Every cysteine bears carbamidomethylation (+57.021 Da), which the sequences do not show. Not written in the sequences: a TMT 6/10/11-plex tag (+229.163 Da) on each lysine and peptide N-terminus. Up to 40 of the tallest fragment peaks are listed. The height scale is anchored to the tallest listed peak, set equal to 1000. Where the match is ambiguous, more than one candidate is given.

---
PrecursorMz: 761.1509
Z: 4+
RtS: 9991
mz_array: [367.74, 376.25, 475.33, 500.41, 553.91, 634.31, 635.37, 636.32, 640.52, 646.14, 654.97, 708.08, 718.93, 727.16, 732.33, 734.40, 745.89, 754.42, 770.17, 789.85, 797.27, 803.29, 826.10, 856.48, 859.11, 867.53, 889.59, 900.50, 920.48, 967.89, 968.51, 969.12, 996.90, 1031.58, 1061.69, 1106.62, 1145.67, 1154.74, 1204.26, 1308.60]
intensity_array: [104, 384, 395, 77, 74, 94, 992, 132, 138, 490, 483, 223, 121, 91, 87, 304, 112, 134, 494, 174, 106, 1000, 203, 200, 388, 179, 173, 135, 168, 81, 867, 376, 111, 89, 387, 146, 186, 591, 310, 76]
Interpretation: LVDVEDMNYQAAKGEGEVCVK
Reliability: very strong
Modified residues: only the fixed ones
Calculated mass: 3040.5818 Da
Mass error: -2.4 ppm
Share of listed intensity explained: 70%
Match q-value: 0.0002
Taxon: Rattus norvegicus
Precursor neutral mass: 3040.574 Da
Stretches of unproven order: L1-D6, M7-Y9, G14-E15, G16-E17
Fragment assignments:
y(11)++ 803.29
y(3) 635.37
b(13)++ 968.51
b(17)++ 1154.74
b(9)++ 654.97
y(2) 475.33
b(15)++ 1061.69
y(1) 376.25
b(18)++ 1204.26
y(4) 734.40
b(17)-H2O++ or b(8) 1145.67
y(12)++ or y(19)+++ 867.53
b(12)++ 789.85
y(6) 920.48
y(8) 1106.62
b(6) 900.50
b(11)++ 754.42
y(3) isotope 636.32
b(10)++ 718.93
b(14)++ or y(14)-H2O++ 996.90
y(4)++ 367.74
b(7) or y(7)-H2O 1031.58
y(9)++ 732.33
b(9) 1308.60
y(8)++ 553.91

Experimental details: organism=Rattus norvegicus. Experimental condition: strain: Han Wistar (RjHan:WI); time: 12 weeks on diet; diet: CDAA and CSAA animals mixed in one TMT plex. The enzyme used for digestion was trypsin. Spectra were acquired by CID fragmentation; the instrument was Orbitrap Fusion Lumos. MS2 resolution: low (0.5 m/z tolerance).